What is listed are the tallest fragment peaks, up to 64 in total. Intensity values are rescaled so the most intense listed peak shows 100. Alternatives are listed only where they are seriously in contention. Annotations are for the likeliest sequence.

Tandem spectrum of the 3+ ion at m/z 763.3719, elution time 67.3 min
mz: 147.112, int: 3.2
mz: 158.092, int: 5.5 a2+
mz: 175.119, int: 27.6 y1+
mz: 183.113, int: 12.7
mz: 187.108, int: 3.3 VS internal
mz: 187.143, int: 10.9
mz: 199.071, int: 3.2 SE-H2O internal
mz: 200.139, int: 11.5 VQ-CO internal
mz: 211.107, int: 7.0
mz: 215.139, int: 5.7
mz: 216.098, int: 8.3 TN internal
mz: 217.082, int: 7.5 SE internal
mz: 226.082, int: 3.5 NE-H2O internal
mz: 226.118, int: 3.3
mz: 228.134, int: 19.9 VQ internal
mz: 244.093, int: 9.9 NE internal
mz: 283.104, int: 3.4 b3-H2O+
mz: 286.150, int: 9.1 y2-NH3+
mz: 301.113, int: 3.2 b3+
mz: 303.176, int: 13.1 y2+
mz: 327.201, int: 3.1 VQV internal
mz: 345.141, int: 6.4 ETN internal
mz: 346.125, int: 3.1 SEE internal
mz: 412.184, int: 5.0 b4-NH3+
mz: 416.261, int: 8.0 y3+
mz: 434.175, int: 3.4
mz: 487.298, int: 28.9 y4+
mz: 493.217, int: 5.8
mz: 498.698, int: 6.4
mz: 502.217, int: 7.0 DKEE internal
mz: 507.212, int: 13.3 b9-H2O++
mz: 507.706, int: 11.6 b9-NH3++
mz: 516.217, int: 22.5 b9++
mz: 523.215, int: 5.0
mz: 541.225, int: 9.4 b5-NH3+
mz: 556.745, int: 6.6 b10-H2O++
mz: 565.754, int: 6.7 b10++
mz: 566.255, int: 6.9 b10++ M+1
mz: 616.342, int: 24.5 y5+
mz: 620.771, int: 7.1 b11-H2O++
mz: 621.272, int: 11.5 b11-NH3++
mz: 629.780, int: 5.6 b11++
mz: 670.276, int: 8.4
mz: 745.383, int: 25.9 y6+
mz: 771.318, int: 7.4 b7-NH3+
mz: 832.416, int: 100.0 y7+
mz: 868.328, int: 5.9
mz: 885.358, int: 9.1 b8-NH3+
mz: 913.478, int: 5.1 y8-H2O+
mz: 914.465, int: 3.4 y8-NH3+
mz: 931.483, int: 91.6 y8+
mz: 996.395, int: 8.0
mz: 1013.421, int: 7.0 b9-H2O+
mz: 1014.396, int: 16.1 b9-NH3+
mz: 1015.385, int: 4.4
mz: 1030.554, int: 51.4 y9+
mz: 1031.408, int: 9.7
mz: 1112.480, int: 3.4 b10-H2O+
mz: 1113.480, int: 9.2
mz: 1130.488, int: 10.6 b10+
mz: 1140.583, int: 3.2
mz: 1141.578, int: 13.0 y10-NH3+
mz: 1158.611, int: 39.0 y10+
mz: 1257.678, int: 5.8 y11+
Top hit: QGDKEETNEVQVVSEEALQR
Est. probability: 0.98
Mods: none | Elemental formula: C93H154N28O39 | Calculated monoisotopic mass: 2287.0928 Da | Error: +0.5 ppm | Matched intensity: 86% | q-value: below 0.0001 | Source protein: Golgi membrane protein 1 (GOLM1, A0A9L0R3F3) | Residues: 278-297 | Protein's organism: Equus caballus | Order not shown by the fragments: Q1-D3, K4-E9

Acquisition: organism=Equus caballus. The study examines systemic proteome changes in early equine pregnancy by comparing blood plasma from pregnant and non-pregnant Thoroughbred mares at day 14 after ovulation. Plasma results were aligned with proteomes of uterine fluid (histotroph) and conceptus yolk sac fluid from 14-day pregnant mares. The sample was digested using trypsin. For these spectra the fragmentation method was HCD.